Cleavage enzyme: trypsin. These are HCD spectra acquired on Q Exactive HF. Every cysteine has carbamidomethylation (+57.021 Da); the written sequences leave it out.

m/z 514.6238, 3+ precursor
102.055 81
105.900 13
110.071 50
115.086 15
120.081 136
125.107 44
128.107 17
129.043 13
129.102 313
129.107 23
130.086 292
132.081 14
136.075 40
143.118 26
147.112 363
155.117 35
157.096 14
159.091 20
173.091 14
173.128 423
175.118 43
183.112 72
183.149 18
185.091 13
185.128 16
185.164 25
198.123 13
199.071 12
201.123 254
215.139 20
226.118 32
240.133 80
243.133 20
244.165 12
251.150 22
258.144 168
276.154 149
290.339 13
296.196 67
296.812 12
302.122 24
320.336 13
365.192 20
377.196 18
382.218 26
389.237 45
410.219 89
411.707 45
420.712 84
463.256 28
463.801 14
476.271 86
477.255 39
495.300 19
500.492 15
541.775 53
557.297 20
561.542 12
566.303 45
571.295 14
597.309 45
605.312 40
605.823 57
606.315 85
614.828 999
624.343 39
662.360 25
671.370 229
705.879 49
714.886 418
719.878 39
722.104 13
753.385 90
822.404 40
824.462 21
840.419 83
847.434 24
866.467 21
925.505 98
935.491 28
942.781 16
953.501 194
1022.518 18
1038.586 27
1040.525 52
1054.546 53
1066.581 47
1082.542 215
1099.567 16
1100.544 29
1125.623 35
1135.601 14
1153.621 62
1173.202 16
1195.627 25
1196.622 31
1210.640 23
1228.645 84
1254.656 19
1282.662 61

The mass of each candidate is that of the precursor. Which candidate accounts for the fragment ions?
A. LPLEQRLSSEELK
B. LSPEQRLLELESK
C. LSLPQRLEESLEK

Candidate C.

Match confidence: 0.99
Ion assignments: y10^2 614.828; a2 173.128; y12^2 714.886; y1 147.112; y1-H2O 129.102; y1-NH3 130.086; b2 201.123; y11^2 671.370; y2-H2O 258.144; y2 276.154; int(PQRLEE) 753.385; y10^3 410.219; y4 476.271; y10-NH3^2 606.315; y10 1228.645; immonium E 102.055; b2-H2O 183.112; b3-H2O 296.196; b10 1153.621; y10-H2O^2 605.823; y12-H2O^2 705.879; b9 1066.581; y3 389.237; y9^2 566.303; y5 605.312; int(PQRLE) 624.343; a10 1125.623; int(PQ) 226.118; a9 1038.586; int(PQR) 382.218; y11-H2O^2 662.360; y7 847.434; y10-H2O 1210.640; int(LE-CO) 215.139; int(LE) 243.133; y9-H2O^2 557.297; int(LPQR) 495.300; b10-H2O 1135.601; int(PQ-CO) 198.123